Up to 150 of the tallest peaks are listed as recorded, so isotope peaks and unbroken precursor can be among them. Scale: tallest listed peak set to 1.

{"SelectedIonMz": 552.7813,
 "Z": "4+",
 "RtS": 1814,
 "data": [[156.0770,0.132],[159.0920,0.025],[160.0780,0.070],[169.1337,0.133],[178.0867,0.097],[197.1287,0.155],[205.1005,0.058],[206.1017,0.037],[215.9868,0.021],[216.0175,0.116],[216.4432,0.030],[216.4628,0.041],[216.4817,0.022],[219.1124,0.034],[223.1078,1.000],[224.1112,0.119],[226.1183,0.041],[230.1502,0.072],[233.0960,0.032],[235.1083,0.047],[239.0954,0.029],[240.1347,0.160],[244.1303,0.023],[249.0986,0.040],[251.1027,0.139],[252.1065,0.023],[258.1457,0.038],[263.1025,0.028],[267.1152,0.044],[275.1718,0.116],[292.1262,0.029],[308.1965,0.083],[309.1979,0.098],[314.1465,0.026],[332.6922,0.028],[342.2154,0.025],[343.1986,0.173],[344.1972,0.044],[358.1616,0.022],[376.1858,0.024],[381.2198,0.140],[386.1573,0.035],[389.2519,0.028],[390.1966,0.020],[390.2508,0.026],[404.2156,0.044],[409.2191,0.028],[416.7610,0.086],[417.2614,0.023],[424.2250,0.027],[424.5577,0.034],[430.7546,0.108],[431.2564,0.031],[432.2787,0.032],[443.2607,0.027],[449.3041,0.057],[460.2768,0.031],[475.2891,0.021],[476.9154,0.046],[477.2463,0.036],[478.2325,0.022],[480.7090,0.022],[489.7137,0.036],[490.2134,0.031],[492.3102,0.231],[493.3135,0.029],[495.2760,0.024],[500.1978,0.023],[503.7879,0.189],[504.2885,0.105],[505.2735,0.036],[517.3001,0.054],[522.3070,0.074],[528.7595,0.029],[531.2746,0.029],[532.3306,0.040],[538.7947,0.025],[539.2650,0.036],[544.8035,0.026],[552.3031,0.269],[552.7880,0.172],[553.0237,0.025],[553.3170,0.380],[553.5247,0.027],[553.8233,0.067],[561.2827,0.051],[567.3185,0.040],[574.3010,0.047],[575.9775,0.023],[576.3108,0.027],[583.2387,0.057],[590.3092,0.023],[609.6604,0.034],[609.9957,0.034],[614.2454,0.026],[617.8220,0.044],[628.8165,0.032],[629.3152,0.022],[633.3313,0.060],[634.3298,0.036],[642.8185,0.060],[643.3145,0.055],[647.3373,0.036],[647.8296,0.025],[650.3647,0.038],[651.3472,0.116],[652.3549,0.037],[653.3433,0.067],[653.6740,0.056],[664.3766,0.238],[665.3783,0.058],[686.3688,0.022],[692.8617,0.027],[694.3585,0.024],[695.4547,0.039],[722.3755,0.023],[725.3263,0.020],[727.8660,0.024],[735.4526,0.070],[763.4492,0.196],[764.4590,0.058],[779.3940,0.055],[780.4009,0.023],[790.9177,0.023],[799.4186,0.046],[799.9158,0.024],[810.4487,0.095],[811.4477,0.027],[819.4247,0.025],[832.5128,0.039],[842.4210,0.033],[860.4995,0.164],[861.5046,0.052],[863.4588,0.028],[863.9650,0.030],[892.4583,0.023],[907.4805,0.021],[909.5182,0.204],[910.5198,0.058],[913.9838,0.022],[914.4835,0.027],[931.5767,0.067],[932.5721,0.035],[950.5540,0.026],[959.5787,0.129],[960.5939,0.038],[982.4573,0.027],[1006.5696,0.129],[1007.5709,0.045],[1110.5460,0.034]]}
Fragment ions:
- 223.1078: a2
- 224.1112: a2 isotope
- 233.0960: b2-H2O
- 251.1027: b2
- 252.1065: b2 isotope
- 258.1457: y2-NH3
- 275.1718: y2
- 332.6922: y5++
- 342.2154: KNV internal
- 344.1972: TKN internal
- 376.1858: DFL internal
- 390.1966: y6++
- 404.2156: y3
- 443.2607: TKNV internal
- 478.2325: KYAD internal
- 495.2760: y12+++
- 517.3001: y4
- 575.9775: y14+++
- 576.3108: y14+++ isotope
- 609.6604: y15+++
- 609.9957: y15+++ isotope
- 628.8165: y10++
- 629.3152: y10++ isotope
- 647.3373: y5-NH3
- 653.3433: y16+++
- 653.6740: y16+++ isotope
- 664.3766: y5
- 665.3783: y5 isotope
- 692.8617: y11++
- 725.3263: b6
- 779.3940: y6
- 780.4009: y6 isotope
- 790.9177: y13-NH3++
- 799.4186: y13++
- 799.9158: y13++ isotope
- 863.4588: y14++
- 863.9650: y14++ isotope
- 907.4805: y7
- 913.9838: y15++
- 914.4835: y15++ isotope
Peptide call: SYMTKNVKYADKDFLEKQ, near certain
Elemental formula: C99H154N24O31S; Calculated mass: 2207.0933 Da; Mass error: +1.3 ppm; Matched intensity: 28%; From protein: Uncharacterized protein (HERILL_LOCUS7955, A0A7R8UQI8); Residues: 19-36; Measured neutral mass: 2207.096 Da

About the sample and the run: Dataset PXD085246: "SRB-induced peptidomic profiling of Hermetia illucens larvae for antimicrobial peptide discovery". The sample was sourced from Hermetia illucens. Recorded for this sample: material: whole larvae; time: fifth-instar larvae, 24 h after challenge; treatment: untreated control; extract: 8 M urea lysate, ultrafiltration filtrate (peptides). No protease was used to prepare these peptides. These are HCD spectra acquired on Q Exactive HF-X.